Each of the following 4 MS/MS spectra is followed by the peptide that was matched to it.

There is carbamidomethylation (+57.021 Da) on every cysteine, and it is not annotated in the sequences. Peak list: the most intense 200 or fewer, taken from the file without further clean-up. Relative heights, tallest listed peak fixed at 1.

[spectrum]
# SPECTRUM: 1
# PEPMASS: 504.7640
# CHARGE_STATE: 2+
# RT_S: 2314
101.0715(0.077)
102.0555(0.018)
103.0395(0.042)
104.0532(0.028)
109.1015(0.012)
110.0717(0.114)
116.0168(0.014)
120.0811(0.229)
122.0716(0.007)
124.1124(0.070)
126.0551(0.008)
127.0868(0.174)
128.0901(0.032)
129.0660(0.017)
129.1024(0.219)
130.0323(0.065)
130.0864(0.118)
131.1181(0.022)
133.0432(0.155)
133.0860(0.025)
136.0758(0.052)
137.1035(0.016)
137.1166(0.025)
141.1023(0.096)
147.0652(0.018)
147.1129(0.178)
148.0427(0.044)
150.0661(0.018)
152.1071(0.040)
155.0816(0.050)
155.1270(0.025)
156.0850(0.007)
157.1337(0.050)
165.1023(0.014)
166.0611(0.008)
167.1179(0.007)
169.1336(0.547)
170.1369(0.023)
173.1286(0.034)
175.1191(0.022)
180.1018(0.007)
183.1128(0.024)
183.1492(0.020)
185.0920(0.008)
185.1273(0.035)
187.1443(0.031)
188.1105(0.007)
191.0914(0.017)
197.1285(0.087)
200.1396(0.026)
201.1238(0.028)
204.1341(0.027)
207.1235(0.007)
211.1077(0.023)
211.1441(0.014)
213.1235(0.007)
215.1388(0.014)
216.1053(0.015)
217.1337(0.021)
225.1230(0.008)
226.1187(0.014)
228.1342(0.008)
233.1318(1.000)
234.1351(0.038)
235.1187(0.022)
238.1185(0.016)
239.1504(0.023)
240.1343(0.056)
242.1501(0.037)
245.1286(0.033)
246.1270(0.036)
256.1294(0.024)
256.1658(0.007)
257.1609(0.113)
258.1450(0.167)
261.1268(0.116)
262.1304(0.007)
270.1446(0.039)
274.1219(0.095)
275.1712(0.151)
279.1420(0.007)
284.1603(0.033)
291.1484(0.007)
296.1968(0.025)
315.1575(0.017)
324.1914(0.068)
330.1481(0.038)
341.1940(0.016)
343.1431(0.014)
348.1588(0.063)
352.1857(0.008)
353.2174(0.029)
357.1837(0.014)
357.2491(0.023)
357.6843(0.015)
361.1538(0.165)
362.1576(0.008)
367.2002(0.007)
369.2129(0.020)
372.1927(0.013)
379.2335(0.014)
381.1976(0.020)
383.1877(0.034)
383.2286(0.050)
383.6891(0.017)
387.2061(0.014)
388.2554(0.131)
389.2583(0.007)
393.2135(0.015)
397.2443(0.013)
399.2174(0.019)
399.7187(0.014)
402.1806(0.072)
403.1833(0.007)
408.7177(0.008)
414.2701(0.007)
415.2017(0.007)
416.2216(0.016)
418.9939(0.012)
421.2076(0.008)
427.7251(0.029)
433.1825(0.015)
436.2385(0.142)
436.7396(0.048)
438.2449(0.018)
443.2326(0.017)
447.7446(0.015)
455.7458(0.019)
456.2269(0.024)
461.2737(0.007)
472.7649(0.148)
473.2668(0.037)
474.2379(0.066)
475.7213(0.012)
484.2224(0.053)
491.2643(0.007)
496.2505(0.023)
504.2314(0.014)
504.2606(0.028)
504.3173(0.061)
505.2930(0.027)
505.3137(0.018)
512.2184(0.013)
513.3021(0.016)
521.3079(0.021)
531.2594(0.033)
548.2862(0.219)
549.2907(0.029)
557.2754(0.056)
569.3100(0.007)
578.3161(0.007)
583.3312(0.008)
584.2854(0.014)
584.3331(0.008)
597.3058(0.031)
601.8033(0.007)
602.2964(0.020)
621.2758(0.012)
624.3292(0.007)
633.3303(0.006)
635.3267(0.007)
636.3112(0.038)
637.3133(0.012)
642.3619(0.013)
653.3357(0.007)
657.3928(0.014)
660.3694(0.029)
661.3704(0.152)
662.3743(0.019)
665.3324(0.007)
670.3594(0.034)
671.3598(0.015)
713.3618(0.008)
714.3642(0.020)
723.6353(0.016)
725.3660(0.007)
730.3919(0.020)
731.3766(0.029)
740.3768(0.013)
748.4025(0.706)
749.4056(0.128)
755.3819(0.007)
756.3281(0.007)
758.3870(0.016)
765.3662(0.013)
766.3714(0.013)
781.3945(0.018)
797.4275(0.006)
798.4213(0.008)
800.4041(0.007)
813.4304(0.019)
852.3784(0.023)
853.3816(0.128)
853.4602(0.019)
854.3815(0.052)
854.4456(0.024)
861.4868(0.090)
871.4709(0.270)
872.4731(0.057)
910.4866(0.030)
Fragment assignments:
m/z 233.1318: a2
m/z 748.4025: y6
m/z 548.2862: y4
m/z 129.1024: y1-H2O
m/z 147.1129: y1
m/z 258.1450: y2-NH3
m/z 361.1538: int(SLC)
m/z 133.0432: imm(C(cam))
m/z 661.3704: y5
m/z 275.1712: y2
m/z 472.7649: parent-CH4SO^2
m/z 388.2554: y3
m/z 749.4056: y6 13C
m/z 130.0864: y1-NH3
m/z 261.1268: b2
m/z 257.1609: y2-H2O
m/z 274.1219: int(LC)
m/z 861.4868: y7
m/z 197.1285: b2-CH4SO
m/z 101.0715: imm(Q)
m/z 402.1806: int(CLQ)
m/z 474.2379: int(ISLC)
m/z 348.1588: b3
m/z 557.2754: b5-CH4SO
m/z 234.1351: a2 13C
m/z 330.1481: b3-H2O
m/z 242.1501: int(LQ)
m/z 473.2668: parent-CH4SO^2 13C
m/z 246.1270: int(LC-CO)
m/z 670.3594: b6-CH4SO
m/z 173.1286: int(IS-CO)
m/z 531.2594: y4-NH3
m/z 284.1603: b3-CH4SO
m/z 731.3766: y6-NH3
m/z 549.2907: y4 13C
m/z 201.1238: int(IS)
m/z 104.0532: imm(M)
m/z 183.1128: int(IS-H2O)
m/z 496.2505: parent-NH3^2
m/z 730.3919: y6-H2O
m/z 662.3743: y5 13C
m/z 443.2326: b4-H2O
m/z 671.3598: b6-CH4SO 13C
m/z 387.2061: int(LCL)
m/z 343.1431: int(SLC-H2O)
m/z 397.2443: b4-CH4SO
m/z 621.2758: b5
m/z 362.1576: int(SLC) 13C
m/z 798.4213: b7-CH4SO
m/z 403.1833: int(CLQ) 13C
m/z 262.1304: b2 13C
m/z 389.2583: y3 13C
Possible peptides:
  M(ox)ISLCLQK (0.99)
Error: -0.9 ppm | Bonds covered: 7 of 7 | From protein: Serine/threonine-protein kinase OSR1 (OXSR1, O95747) | Position in protein: 267-274

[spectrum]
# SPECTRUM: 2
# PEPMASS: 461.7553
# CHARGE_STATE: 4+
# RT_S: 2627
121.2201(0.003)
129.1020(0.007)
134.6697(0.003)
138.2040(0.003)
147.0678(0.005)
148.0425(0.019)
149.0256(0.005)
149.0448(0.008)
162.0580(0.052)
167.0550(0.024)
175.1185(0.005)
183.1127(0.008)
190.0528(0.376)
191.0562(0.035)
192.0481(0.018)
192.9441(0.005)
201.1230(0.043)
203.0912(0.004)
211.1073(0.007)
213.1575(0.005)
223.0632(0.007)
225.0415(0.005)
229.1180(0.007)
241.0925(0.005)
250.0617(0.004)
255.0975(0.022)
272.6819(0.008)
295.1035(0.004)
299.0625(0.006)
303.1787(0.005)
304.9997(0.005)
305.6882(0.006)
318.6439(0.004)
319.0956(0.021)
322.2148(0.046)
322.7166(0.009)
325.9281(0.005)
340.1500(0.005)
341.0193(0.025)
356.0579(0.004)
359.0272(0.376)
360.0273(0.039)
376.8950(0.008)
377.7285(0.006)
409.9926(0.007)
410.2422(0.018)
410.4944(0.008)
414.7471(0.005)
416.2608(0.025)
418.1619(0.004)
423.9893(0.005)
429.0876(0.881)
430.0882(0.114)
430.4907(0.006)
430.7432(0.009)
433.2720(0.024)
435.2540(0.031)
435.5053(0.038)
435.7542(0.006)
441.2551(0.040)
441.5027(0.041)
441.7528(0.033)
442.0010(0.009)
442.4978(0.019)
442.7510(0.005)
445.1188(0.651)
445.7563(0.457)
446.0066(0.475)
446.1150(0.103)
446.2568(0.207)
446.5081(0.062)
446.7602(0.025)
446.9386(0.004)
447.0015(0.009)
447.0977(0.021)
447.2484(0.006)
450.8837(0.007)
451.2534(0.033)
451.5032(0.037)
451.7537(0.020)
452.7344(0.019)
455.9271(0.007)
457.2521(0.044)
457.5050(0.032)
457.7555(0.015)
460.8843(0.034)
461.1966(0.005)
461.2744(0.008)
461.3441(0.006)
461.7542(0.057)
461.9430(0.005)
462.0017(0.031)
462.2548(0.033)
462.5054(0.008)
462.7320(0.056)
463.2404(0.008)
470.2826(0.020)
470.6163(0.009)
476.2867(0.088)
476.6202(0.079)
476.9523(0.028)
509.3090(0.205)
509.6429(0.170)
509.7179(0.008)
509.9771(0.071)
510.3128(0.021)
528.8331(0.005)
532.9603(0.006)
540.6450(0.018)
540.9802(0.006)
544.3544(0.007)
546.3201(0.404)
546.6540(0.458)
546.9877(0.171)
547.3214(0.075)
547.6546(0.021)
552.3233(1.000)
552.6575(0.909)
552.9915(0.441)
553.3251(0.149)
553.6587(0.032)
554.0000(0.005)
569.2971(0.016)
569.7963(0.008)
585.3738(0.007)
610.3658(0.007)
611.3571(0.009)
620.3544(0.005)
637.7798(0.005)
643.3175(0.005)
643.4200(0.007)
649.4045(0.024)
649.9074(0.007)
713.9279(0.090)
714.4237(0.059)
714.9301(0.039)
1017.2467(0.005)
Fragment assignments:
m/z 552.3233: y13^3
m/z 552.6575: y13^3 13C
m/z 446.0066: parent-CH4SO^4 13C
m/z 445.7563: parent-CH4SO^4
m/z 552.9915: y13^3 13C2
m/z 190.0528: b1
m/z 446.2568: parent-CH4SO^4 13C2
m/z 509.3090: y12^3
m/z 509.6429: y12^3 13C
m/z 553.3251: y13^3 13C3
m/z 713.9279: y11^2
m/z 476.2867: y11^3
m/z 476.6202: y11^3 13C
m/z 509.9771: y12^3 13C2
m/z 446.5081: parent-CH4SO^4 13C3
m/z 714.4237: y11^2 13C
m/z 461.7542: parent^4
m/z 162.0580: a1
m/z 322.2148: y5^2
m/z 457.2521: parent-H2O^4
m/z 714.9301: y11^2 13C2
m/z 191.0562: b1 13C
m/z 462.2548: parent^4 13C2
m/z 457.5050: parent-H2O^4 13C
m/z 462.0017: parent^4 13C
m/z 476.9523: y11^3 13C2
m/z 416.2608: y3
m/z 649.4045: y10^2
m/z 433.2720: y10^3
m/z 255.0975: b2-CH4SO
m/z 510.3128: y12^3 13C3
m/z 319.0956: b2
m/z 457.7555: parent-H2O^4 13C2
m/z 322.7166: y5^2 13C
m/z 462.5054: parent^4 13C3
m/z 272.6819: y4^2
m/z 585.3738: y9^2
m/z 649.9074: y10^2 13C
m/z 544.3544: y4
m/z 643.4200: y5
m/z 377.7285: y6-H2O^2
m/z 175.1185: y1
m/z 303.1787: y2
m/z 528.8331: y8^2
m/z 418.1619: b3
Possible peptides:
  (ac)-M(ox)EVEQLRKEVKLQR (0.90)
Error: -3.5 ppm | Bonds covered: 11 of 13 | From protein: Guanine nucleotide-binding protein G(I)/G(S)/G(O) subunit gamma-11 (GNG11, P61952) | Position in protein: 17-30

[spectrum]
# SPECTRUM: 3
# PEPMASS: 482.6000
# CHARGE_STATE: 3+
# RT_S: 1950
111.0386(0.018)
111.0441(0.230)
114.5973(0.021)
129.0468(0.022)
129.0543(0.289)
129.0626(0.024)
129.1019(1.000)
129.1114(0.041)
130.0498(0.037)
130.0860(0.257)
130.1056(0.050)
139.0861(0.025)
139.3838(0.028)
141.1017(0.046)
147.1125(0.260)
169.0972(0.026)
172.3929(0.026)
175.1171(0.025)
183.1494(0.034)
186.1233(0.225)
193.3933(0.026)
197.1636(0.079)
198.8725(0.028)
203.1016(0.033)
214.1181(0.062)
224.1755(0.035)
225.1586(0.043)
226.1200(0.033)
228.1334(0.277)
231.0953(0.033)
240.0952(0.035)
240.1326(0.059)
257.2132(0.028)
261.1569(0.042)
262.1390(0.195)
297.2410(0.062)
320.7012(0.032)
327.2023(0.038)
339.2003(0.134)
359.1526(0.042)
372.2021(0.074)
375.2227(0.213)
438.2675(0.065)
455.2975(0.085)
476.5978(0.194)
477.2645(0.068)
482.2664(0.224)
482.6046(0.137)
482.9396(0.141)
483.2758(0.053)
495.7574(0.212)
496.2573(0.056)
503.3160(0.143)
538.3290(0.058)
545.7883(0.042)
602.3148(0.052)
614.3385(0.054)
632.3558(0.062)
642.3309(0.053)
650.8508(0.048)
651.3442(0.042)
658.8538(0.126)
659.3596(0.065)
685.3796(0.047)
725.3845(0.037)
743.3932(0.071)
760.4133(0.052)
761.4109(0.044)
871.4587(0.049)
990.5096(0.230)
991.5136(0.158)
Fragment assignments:
m/z 129.1019: y1-H2O
m/z 228.1334: int(LN)
m/z 147.1125: y1
m/z 130.0860: y1-NH3
m/z 990.5096: y8
m/z 186.1233: int(NV-CO)
m/z 482.2664: parent^3
m/z 375.2227: y3
m/z 495.7574: y8^2
m/z 262.1390: y2
m/z 476.5978: parent-NH3^3
m/z 991.5136: y8 13C
m/z 503.3160: y4
m/z 482.9396: parent^3 13C2
m/z 482.6046: parent^3 13C
m/z 339.2003: b3-NH3
m/z 658.8538: y11^2
m/z 455.2975: b4
m/z 372.2021: y6-NH3^2
m/z 743.3932: y6-NH3
m/z 659.3596: y11^2 13C
m/z 438.2675: b4-NH3
m/z 214.1181: int(NV)
m/z 632.3558: y5
m/z 538.3290: b5-H2O
m/z 496.2573: y8^2 13C
m/z 483.2758: parent^3 13C3
m/z 602.3148: y10^2
m/z 760.4133: y6
m/z 871.4587: y7-H2O
m/z 685.3796: b6
m/z 761.4109: y6 13C
m/z 225.1586: b2-NH3
m/z 359.1526: int(TEQ)
m/z 327.2023: int(LNV)
m/z 224.1755: b2-H2O
m/z 231.0953: int(TE)
m/z 203.1016: int(TE-CO)
Possible peptides:
  KLNVTEQEKIDK picked at isotope +1 (0.90)
Bonds covered: 9 of 11 | From protein: Alpha-enolase (ENO1, P06733) | Position in protein: 81-92

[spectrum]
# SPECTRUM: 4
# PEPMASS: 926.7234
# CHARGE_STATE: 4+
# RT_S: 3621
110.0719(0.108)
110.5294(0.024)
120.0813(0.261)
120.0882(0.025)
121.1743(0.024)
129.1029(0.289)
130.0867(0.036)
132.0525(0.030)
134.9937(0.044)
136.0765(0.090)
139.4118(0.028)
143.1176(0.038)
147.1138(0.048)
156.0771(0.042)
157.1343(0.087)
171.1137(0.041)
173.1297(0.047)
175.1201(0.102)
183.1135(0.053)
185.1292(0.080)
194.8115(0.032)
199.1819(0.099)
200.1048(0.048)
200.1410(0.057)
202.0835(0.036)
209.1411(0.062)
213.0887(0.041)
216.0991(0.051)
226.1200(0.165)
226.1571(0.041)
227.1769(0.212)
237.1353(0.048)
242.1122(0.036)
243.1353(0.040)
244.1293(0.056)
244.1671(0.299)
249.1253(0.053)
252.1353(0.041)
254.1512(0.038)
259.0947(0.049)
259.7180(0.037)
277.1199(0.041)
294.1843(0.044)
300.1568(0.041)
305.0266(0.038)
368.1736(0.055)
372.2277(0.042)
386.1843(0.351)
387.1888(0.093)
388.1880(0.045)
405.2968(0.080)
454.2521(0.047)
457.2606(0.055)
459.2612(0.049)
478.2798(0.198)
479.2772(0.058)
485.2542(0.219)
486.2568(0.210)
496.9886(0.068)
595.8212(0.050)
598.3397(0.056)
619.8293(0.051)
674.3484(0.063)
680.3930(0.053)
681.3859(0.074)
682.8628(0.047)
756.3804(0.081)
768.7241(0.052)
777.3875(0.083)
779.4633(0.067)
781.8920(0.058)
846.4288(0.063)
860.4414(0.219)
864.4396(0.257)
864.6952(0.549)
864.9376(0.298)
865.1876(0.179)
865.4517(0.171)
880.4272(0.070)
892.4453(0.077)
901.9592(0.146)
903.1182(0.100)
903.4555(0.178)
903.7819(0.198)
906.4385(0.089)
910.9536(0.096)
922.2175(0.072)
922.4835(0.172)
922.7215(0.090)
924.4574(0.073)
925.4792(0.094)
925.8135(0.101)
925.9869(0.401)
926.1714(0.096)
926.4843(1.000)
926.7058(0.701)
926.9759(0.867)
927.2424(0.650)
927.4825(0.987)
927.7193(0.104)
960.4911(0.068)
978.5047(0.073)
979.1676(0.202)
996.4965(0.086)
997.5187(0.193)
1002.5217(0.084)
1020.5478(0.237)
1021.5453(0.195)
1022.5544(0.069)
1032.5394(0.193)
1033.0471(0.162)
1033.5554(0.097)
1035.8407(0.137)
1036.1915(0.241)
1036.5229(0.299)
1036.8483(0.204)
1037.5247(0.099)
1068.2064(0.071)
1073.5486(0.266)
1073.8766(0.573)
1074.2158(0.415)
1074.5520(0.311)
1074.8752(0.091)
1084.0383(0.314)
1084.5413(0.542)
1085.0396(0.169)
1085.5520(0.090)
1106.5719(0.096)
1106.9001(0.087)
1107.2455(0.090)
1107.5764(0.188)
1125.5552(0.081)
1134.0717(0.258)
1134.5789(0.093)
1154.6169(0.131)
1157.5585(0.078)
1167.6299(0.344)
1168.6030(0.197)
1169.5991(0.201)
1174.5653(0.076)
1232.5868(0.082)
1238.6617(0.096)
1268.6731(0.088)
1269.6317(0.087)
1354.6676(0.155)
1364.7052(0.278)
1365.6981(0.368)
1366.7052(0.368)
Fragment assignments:
m/z 1073.8766: y31^3 13C
m/z 864.6952: y33^4 13C
m/z 1084.5413: b21^2 13C
m/z 1074.2158: y31^3 13C2
m/z 386.1843: b3
m/z 1167.6299: y10
m/z 1084.0383: b21^2
m/z 1074.5520: y31^3 13C3
m/z 244.1671: y2
m/z 129.1029: y1-H2O
m/z 1073.5486: y31^3
m/z 120.0813: imm(F)
m/z 864.4396: y33^4
m/z 1020.5478: y9
m/z 860.4414: y16-NH3^2
m/z 485.2542: b4
m/z 486.2568: int(DELK)
m/z 478.2798: y4
m/z 1021.5453: y9 13C
m/z 1085.0396: b21^2 13C2
m/z 110.0719: imm(H)
m/z 1238.6617: y11
m/z 1106.5719: y32^3
m/z 387.1888: b3 13C
m/z 1106.9001: y32^3 13C
m/z 922.2175: parent-NH3^4
m/z 1022.5544: y9 13C2
m/z 598.3397: b5
m/z 457.2606: a4
m/z 368.1736: b3-H2O
m/z 249.1253: b2
m/z 619.8293: y11^2
m/z 147.1138: y1
m/z 226.1571: y2-H2O
m/z 300.1568: int(EAV)
m/z 130.0867: y1-NH3
Possible peptides:
  FTHVLTAGGIGPTHDDVTFEAVAQAFGDELKPHPK picked at isotope +1 (0.90)
Bonds covered: 11 of 34 | From protein: FAD synthase (FLAD1, Q8NFF5) | Position in protein: 170-204

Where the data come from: The sample derives from Homo sapiens. Peptides were produced with trypsin as the protease. How were the ions fragmented? By HCD.